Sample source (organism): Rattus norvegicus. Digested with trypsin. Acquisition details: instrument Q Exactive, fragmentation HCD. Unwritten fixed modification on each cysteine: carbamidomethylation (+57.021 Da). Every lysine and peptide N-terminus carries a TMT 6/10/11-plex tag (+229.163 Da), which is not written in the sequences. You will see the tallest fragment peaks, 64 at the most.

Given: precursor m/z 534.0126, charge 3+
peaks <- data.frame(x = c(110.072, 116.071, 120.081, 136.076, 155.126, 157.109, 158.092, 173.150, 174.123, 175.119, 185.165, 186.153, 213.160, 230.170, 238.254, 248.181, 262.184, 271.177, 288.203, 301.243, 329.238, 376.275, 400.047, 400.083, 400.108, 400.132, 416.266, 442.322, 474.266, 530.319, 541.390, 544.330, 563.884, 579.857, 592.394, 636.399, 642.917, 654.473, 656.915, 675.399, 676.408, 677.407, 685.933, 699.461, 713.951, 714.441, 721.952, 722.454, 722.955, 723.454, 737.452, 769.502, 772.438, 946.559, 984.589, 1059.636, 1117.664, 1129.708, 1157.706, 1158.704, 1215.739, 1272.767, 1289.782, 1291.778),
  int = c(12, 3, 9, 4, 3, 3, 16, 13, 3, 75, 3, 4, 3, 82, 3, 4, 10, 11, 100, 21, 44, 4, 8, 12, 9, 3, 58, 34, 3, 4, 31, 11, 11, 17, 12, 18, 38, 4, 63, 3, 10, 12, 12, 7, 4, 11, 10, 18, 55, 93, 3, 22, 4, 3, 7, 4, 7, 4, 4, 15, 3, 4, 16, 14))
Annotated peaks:
- 175.12: y1 +R
- 288.20: y2 +I
- 474.27: y4 +GE
- 416.27: y5++ +K
- 946.56: y6 +D
- 1059.64: y7 +L
- 530.32: y7++
- 1158.70: y8 +V
- 579.86: y8++
- 636.40: y9++ +I
- 329.24: b1 +V
- 442.32: b2 +I
- 541.39: b3 +V
- 654.47: b4 +L
- 769.50: b5 +D
- 563.88: b6++ +K
- 592.39: b7++ +G
- 656.92: b8++ +E
- 157.11: y1-H2O
- 158.09: y1-NH3
- 271.18: y2-NH3
- 301.24: a1
- 185.17: internal-IV-CO
- 213.16: internal-IV
- 544.33: internal-KGE
- 230.17: intact tag
Candidate: VIVLDKGEIR
Estimated confidence: 99%
Alternatives: n/a
PTMs: only the fixed ones; Chemical formula: C67[13C]8H132N16[15N]2O19; Precursor error: +2.2 ppm; Bond coverage: 9 of 9; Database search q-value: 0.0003; Precursor neutral mass: 1599.016 Da